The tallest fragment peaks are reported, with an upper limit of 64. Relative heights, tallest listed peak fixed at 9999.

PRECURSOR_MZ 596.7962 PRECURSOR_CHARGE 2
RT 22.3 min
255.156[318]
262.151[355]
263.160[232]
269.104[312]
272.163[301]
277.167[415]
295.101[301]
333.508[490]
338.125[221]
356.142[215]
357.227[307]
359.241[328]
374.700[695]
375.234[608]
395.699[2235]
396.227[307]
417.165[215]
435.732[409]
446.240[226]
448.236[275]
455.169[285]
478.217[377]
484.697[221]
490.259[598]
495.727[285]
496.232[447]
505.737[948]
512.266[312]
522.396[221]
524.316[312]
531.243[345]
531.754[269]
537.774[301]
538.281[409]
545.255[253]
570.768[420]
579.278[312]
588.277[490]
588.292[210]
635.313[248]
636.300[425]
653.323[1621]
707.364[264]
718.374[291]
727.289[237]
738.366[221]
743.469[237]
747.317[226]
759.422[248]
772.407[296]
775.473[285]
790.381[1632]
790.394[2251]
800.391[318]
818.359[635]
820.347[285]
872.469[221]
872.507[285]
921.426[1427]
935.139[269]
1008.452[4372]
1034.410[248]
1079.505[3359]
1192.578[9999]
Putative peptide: LASMHYDLSR
Reliability: 99%
Formula: C51H81N15O16S
Mass error: +6.0 ppm
Matched intensity: 64%
Bond coverage: 8 of 9
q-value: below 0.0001
Protein's organism: Brucella abortus
Precursor neutral mass: 1191.578 Da
Residues whose order the peaks leave open: S9-R10
Assignments:
255.156[318] <?>
262.151[355] <y2>
263.160[232] <?>
269.104[312] <?>
272.163[301] <b3>
277.167[415] <?>
295.101[301] <?>
333.508[490] <?>
338.125[221] <?>
356.142[215] <internal SMH>
357.227[307] <y3-H2O>
359.241[328] <?>
374.700[695] <?>
375.234[608] <y3>
395.699[2235] <y6++>
396.227[307] <?>
417.165[215] <?>
435.732[409] <?>
446.240[226] <?>
448.236[275] <?>
455.169[285] <?>
478.217[377] <?>
484.697[221] <?>
490.259[598] <y4>
495.727[285] <y8-H2O++>
496.232[447] <?>
505.737[948] <?>
512.266[312] <?>
522.396[221] <?>
524.316[312] <?>
531.243[345] <y9-H2O++>
531.754[269] <?>
537.774[301] <?>
538.281[409] <?>
545.255[253] <?>
570.768[420] <?>
579.278[312] <?>
588.277[490] <precursor-NH3++>
588.292[210] <?>
635.313[248] <y5-H2O>
636.300[425] <y5-NH3>
653.323[1621] <y5>
707.364[264] <?>
718.374[291] <?>
727.289[237] <?>
738.366[221] <?>
743.469[237] <?>
747.317[226] <?>
759.422[248] <?>
772.407[296] <?>
775.473[285] <?>
790.381[1632] <y6>
790.394[2251] <?>
800.391[318] <?>
818.359[635] <b7>
820.347[285] <?>
872.469[221] <?>
872.507[285] <?>
921.426[1427] <y7>
935.139[269] <?>
1008.452[4372] <y8>
1034.410[248] <?>
1079.505[3359] <y9>
1192.578[9999] <precursor>

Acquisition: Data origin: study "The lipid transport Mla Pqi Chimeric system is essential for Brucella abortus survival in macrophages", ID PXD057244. The sample under study is from Brucella abortus. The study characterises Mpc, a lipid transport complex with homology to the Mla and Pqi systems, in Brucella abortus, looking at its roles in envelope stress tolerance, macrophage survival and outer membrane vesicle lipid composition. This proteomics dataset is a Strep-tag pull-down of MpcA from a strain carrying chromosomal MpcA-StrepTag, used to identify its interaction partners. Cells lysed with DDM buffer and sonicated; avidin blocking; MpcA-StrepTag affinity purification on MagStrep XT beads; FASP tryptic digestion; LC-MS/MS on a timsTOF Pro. Sample conditions: material: cell lysate; extract: Strep-tag affinity pull-down of MpcA (MagStrep XT beads). The protease used was trypsin. Mass spectrometer used: timsTOF Pro.